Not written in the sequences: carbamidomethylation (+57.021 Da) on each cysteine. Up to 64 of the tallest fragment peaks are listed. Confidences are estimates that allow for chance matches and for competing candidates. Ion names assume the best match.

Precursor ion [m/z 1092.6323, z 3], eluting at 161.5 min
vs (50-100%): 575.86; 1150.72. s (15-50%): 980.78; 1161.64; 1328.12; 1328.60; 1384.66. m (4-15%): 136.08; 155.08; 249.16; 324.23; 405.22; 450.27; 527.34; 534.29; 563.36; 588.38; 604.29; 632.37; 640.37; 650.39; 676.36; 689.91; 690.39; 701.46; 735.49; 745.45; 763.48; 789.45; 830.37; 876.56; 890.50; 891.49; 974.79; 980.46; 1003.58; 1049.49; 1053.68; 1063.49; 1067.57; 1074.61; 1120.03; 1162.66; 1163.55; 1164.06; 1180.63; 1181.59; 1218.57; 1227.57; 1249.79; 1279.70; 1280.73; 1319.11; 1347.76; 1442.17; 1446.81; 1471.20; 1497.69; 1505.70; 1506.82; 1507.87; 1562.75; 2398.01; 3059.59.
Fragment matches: 676.36 y6+, 789.45 y7+ +L, 890.50 y8+ +T, 1003.58 y9+ +L, 1074.61 y10+ +A, 1161.64 y11+ +S, 1347.76 y13+ +SV, 1446.81 y14+ +V, 1067.57 b10+, 534.29 b10++, 1279.70 b12+ +LV, 640.37 b12++, 689.91 b13++ +V, 1162.66 b11-H2O+
Shortlist:
* [Delta:H(2)C(2)]-KGGISNILEELVVQPLLVSVSALTLATETVR - long shot

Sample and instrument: Proteolysis was carried out with trypsin. These are HCD spectra.